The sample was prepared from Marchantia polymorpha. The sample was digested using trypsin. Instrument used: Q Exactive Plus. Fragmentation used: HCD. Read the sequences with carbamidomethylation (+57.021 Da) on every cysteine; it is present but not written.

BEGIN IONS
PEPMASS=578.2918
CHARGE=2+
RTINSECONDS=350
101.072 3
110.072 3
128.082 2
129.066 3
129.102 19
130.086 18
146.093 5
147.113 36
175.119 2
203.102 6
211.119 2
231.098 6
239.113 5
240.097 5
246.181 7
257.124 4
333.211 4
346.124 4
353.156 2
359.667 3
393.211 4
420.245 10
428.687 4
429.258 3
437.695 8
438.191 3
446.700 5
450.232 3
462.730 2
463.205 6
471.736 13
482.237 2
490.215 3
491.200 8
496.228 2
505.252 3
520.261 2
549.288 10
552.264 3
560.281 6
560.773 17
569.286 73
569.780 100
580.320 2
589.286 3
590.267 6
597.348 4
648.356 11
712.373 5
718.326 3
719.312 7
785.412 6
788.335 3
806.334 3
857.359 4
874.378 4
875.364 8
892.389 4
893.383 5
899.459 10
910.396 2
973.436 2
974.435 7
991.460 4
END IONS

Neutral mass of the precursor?
1154.569 Da, i.e. (m/z − 1.00728) × 2.

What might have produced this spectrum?
1) QQNHVESSVK, probability 99%

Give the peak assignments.
101.07 -> a1 | 110.07 -> imm H | 129.10 -> y1-H2O | 130.09 -> y1-NH3 | 147.11 -> y1 | 239.11 -> b2-H2O | 240.10 -> b2-NH3 | 246.18 -> y2 | 257.12 -> b2 | 333.21 -> y3 | 353.16 -> b3-H2O | 359.67 -> b6-H2O^2 | 393.21 -> y7^2 | 420.25 -> y4 | 446.70 -> b8-H2O^2 | 450.23 -> y8^2 | 490.22 -> b4-H2O | 491.20 -> b4-NH3 | 496.23 -> b9-H2O^2 | 505.25 -> y9-H2O^2 | 549.29 -> y5 | 569.29 -> p-H2O^2 | 569.78 -> p-NH3^2 | 589.29 -> b5-H2O | 590.27 -> b5-NH3 | 648.36 -> y6 | 718.33 -> b6-H2O | 719.31 -> b6-NH3 | 785.41 -> y7 | 806.33 -> b7-NH3 | 892.39 -> b8-H2O | 899.46 -> y8 | 910.40 -> b8 | 991.46 -> b9-H2O